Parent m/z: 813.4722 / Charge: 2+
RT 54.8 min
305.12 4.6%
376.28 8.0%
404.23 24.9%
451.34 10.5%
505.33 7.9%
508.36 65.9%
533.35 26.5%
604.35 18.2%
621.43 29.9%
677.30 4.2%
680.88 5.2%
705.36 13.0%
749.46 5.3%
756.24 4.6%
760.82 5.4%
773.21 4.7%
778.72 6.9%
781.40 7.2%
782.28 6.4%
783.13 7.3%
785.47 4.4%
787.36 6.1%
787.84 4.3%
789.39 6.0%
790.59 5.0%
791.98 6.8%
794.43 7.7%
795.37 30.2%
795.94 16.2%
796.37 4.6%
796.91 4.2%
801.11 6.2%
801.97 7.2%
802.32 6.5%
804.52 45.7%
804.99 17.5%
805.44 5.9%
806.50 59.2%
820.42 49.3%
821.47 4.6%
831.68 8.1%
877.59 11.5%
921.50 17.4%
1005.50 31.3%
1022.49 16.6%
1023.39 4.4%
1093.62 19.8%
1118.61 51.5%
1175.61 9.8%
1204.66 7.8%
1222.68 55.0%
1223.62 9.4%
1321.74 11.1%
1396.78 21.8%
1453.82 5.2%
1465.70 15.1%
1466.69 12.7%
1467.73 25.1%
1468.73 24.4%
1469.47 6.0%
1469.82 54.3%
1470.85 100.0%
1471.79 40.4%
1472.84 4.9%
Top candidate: (tmtpro)-VEATDGQIGK(tmtpro)
Posterior probability: 99%
Modifications: a TMTpro tag on the N-terminus and a TMTpro tag on K10 | Formula: C58[13C]14H122N14[15N]4O23 | Calculated mass: 1624.9281 Da | Precursor mass error: +1.1 ppm | Explained intensity: 55% | Backbone bonds with an ion: 9 of 9 | From protein: PRC domain containing protein (KY5_7998, A0A291QNB0) | Position in protein: 25-34 | Taxon: Streptomyces formicae | Observed mass: 1624.930 Da | Order not fixed by the main ion series: none
Fragment ions: [(508.36, "y2"), (806.50, "y5"), (1222.68, "y9"), (1118.61, "b8"), (820.42, "b5"), (804.52, "p-H2O++"), (1005.50, "b7"), (621.43, "y3"), (533.35, "b2"), (404.23, "b1"), (1093.62, "y8"), (604.35, "b3"), (921.50, "y6"), (1022.49, "y7"), (705.36, "b4"), (877.59, "b6"), (451.34, "y1"), (1175.61, "b9"), (1223.62, "y9 iso1"), (376.28, "a1"), (505.33, "a2"), (1204.66, "y9-H2O"), (802.32, "b5-H2O"), (789.39, "y5-NH3"), (749.46, "y4"), (821.47, "b5 iso1"), (1023.39, "y7 iso1")]

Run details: Sample source (organism): Streptomyces formicae. Conditions of this sample: material: whole-cell biomass; medium: SFM agar; time: 5 days growth. Peptides were generated by digestion with trypsin. Instrument and fragmentation method: Orbitrap Eclipse, CID. MS2 resolution: low (0.5 m/z tolerance).